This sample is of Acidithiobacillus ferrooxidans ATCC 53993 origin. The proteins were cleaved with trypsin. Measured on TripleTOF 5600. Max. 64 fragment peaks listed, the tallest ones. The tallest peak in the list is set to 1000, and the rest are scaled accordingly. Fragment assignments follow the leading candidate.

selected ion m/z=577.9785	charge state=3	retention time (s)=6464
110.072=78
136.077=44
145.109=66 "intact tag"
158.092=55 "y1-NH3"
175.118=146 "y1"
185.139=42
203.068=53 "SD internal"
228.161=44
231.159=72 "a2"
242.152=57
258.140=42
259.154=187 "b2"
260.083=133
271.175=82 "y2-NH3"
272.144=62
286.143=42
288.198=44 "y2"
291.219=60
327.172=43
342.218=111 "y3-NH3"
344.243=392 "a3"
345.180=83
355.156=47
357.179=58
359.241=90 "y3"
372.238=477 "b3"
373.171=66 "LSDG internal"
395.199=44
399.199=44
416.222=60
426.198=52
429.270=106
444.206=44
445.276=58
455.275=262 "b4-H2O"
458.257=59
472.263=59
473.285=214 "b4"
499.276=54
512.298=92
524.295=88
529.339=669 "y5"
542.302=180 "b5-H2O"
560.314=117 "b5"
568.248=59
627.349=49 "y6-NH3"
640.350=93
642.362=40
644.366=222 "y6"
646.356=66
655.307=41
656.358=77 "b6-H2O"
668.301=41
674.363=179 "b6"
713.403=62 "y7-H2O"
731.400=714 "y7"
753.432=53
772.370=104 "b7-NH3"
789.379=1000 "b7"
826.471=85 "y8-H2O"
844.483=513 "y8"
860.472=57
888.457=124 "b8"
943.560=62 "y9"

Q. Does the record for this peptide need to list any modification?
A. Yes, specifically an iTRAQ 4-plex tag on the N-terminus.

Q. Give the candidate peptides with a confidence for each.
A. [+144.1021]-GGITSNDVLSDGLALR [0.99]

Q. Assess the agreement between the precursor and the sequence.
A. Against the calculated m/z of 577.9834, the error is -8.5 ppm.

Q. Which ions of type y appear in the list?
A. y1, y2, y3, y5, y6, y7, y8 and y9.

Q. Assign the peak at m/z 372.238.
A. m/z 372.238 represents b3, namely the first 3 residues (GGI), charge 1+.

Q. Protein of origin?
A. Four-carbon acid sugar kinase family protein (DN052_07855, A0A2W1K403), residues 375 to 390.